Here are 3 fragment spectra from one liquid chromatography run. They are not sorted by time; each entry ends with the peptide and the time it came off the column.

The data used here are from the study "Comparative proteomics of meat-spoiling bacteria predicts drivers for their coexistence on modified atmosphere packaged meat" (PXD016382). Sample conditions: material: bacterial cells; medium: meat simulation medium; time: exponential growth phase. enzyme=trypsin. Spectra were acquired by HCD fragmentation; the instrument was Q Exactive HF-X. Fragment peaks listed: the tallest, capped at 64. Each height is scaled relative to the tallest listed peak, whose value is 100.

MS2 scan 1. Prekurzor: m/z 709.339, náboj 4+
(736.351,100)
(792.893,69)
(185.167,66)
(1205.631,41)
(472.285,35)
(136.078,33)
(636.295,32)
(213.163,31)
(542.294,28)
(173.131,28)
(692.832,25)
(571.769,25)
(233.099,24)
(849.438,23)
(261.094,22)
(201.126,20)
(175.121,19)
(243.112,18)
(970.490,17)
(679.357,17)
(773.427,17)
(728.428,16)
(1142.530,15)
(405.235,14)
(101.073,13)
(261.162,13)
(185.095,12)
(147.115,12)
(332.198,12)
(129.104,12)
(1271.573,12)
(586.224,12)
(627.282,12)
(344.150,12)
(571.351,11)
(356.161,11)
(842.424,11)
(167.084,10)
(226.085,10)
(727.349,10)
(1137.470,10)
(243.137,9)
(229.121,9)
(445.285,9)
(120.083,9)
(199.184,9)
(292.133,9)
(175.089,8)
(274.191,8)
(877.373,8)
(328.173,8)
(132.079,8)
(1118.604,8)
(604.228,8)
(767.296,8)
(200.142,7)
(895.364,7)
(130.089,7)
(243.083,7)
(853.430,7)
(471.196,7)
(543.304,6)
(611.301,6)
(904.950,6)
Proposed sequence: EMIDDYQNQLISIEGDQYHHMVR
Match probability: 99%
Interpreted peaks: 736.351 is y12 2+; 792.893 is y13 2+; 136.078 is imm. Y; 636.295 is y10 2+; 542.294 is y4; 173.131 is int(IS-CO); 692.832 is y11 2+; 571.769 is y9 2+; 233.099 is a2; 849.438 is y14 2+; 261.094 is b2; 201.126 is int(IS); 175.121 is y1; 243.112 is int(QN); 970.490 is y16 2+; 679.357 is y5; 1142.530 is y9; 405.235 is y3; 101.073 is imm. Q; 1271.573 is y10; 586.224 is b5-H2O; 627.282 is y10-H2O 2+; 344.150 is int(IDD); 842.424 is y6; 727.349 is y12-H2O 2+; 1137.470 is b9; 243.137 is int(IE); 229.121 is int(ID); 292.133 is int(YQ); 274.191 is y2; 767.296 is b6; 895.364 is b7; 243.083 is b2-H2O; 471.196 is b4-H2O; 904.950 is y15-NH3 2+
Retention time: 51.7 min

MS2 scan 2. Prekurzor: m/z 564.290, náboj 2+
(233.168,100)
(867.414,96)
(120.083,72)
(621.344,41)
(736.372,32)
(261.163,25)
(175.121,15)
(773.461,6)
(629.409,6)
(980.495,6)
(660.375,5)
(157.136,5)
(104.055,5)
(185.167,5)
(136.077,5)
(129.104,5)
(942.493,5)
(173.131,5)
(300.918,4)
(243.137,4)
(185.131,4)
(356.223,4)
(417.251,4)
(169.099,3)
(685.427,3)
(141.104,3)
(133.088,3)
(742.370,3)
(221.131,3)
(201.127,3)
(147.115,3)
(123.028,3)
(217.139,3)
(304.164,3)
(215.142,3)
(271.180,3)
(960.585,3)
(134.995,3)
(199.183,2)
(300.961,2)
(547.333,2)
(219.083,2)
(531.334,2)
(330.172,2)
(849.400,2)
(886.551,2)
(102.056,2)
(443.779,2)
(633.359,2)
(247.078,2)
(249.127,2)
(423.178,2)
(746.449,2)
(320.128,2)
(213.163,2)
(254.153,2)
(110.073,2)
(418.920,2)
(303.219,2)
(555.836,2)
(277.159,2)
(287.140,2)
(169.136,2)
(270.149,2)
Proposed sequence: FIMDGFIER
Match probability: 99%
Interpreted peaks: 233.168 is a2; 867.414 is y7; 120.083 is imm. F; 621.344 is y5; 736.372 is y6; 261.163 is b2; 175.121 is y1; 980.495 is y8; 104.055 is imm. M; 243.137 is int(IE); 417.251 is y3; 304.164 is y2; 215.142 is int(IE-CO); 219.083 is int(MD-CO); 849.400 is y7-H2O; 102.056 is imm. E; 247.078 is int(MD); 320.128 is int(DGF); 287.140 is y2-NH3
Retention time: 54.9 min

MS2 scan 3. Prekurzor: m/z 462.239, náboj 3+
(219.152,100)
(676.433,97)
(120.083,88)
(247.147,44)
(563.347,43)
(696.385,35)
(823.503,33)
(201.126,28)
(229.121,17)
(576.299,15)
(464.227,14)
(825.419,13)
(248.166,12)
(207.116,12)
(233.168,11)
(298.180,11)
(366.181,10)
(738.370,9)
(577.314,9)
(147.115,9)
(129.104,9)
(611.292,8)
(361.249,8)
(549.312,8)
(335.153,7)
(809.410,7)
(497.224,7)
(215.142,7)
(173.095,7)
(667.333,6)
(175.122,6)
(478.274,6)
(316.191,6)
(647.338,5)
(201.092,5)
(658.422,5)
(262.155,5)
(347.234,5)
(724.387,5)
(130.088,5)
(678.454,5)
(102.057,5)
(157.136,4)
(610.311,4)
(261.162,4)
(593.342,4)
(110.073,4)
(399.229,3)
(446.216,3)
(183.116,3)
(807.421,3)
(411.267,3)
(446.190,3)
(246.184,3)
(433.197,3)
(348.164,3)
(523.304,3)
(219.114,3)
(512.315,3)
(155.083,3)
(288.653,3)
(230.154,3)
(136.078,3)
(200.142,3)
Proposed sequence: DLHMIGAAIQC[Carbamidomethyl]R
Match probability: 99%
Interpreted peaks: 201.126 is a2; 229.121 is b2; 576.299 is y4; 366.181 is b3; 738.370 is b7; 335.153 is y2; 809.410 is b8; 497.224 is b4; 667.333 is b6; 175.122 is y1; 647.338 is y5; 610.311 is b5; 110.073 is imm. H; 446.190 is y3-NH3; 288.653 is y4 2+
Probably co-isolated: VEFAMTVK, charge 2, m/z 462.75; its peaks: 147.115 is y1; 246.184 is y2; 347.234 is y3; 478.274 is y4; 549.312 is y5; 696.385 is y6
Retention time: 45.6 min